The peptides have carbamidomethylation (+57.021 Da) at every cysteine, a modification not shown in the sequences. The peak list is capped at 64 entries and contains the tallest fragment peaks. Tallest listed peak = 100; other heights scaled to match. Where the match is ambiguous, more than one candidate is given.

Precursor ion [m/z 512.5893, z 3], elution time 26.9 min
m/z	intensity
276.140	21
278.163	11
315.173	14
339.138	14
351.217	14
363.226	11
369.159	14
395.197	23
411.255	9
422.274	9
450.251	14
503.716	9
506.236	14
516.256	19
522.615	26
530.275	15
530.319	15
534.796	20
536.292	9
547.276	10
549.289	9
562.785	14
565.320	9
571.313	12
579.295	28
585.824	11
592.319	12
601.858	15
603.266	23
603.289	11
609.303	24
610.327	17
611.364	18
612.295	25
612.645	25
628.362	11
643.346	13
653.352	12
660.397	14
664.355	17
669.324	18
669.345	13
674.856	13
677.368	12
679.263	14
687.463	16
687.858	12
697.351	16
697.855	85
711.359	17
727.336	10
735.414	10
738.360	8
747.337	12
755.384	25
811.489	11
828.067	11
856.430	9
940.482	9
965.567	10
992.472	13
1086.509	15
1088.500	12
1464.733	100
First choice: AAGIHETTYNSIMK
How sure: 0.99
Alternatives: none in contention
PTMs: none
Molecular formula: C66H106N18O22S
Theoretical neutral mass: 1534.7450 Da
Precursor mass error: +0.7 ppm
Share of listed intensity explained: 23%
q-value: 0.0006
Precursor neutral mass: 1534.746 Da
Specificity: one end was not made by the enzyme
Peak identities:
276.140	21	unknown
278.163	11	unknown
315.173	14	unknown
339.138	14	unknown
351.217	14	unknown
363.226	11	unknown
369.159	14	unknown
395.197	23	unknown
411.255	9	unknown
422.274	9	unknown
450.251	14	b(5)
503.716	9	unknown
506.236	14	unknown
516.256	19	unknown
522.615	26	unknown
530.275	15	unknown
530.319	15	unknown
534.796	20	unknown
536.292	9	unknown
547.276	10	unknown
549.289	9	unknown
562.785	14	unknown
565.320	9	unknown
571.313	12	unknown
579.295	28	b(6)
585.824	11	unknown
592.319	12	y(5)
601.858	15	unknown
603.266	23	unknown
603.289	11	y(10)-H2O++
609.303	24	unknown
610.327	17	unknown
611.364	18	unknown
612.295	25	y(10)++
612.645	25	unknown
628.362	11	unknown
643.346	13	unknown
653.352	12	unknown
660.397	14	unknown
664.355	17	unknown
669.324	18	unknown
669.345	13	unknown
674.856	13	unknown
677.368	12	unknown
679.263	14	unknown
687.463	16	unknown
687.858	12	unknown
697.351	16	y(12)++
697.855	85	unknown
711.359	17	unknown
727.336	10	unknown
735.414	10	unknown
738.360	8	y(6)-NH3
747.337	12	unknown
755.384	25	y(6)
811.489	11	unknown
828.067	11	unknown
856.430	9	y(7)
940.482	9	unknown
965.567	10	unknown
992.472	13	unknown
1086.509	15	unknown
1088.500	12	unknown
1464.733	100	y(13)

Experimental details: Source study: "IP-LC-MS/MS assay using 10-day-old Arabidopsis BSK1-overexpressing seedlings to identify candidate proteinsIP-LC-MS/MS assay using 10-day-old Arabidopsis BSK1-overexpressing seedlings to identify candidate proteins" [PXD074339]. The sample was taken from Arabidopsis thaliana. Digestion was done with trypsin. Fragmentation: CID; instrument: timsTOF Pro.